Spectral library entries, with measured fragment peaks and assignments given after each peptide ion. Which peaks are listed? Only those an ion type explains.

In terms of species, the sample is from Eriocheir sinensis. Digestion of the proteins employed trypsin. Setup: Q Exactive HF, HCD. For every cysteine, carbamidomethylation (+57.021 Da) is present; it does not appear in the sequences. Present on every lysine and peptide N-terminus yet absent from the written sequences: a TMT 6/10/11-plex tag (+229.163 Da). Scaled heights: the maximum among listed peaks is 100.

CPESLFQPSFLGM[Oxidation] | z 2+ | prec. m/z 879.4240
101.071  8 [Imm-Q]
120.081  87 [Imm-F]
157.097  6 [internal PS-CO]
159.076  38 [y2-CH4SO]
166.053  51 [y1]
167.081  25 [internal PS-H2O]
171.113  2 [internal LG]
185.092  17 [internal PS]
205.064  4 [y2-H2O]
207.113  2 [internal SF-CO]
223.074  76 [y2]
226.118  4 [internal QP]
230.170  15 [cleaved tag]
233.165  6 [internal LF-CO]
235.107  2 [internal SF]
261.160  5 [internal LF]
272.160  3 [y3-CH4SO]
276.134  17 [internal FQ]
296.124  3 [internal PES-H2O]
314.134  2 [internal PES]
314.149  31 [internal PSF-H2O]
318.181  2 [internal FLG]
332.160  32 [internal PSF]
336.158  26 [y3]
348.192  3 [internal SLF]
362.205  10 [a1]
390.200  39 [b1]
445.244  12 [internal PSFL]
483.226  9 [y4]
502.266  4 [internal PSFLG]
588.302  2 [a3]
603.313  6 [y6-CH4SO]
616.296  18 [b3]
649.301  2 [y6-H2O]
667.311  36 [y6]
675.333  4 [a4]
685.318  9 [b4-H2O]
702.344  5 [internal PESLFQ]
703.327  37 [b4]
788.417  16 [a5]
798.400  9 [b5-H2O]
816.411  80 [b5]
935.483  11 [a6]
963.480  61 [b6]
1063.543  17 [a7]
1073.527  2 [b7-H2O]
1091.538  100 [b7]
1257.615  6 [b9-H2O]
1258.603  3 [b9-NH3]
1275.620  7 [b9]
1394.690  5 [a10]
1404.680  4 [b10-H2O]
1422.702  4 [b10]
1535.779  4 [b11]
How sure: 99%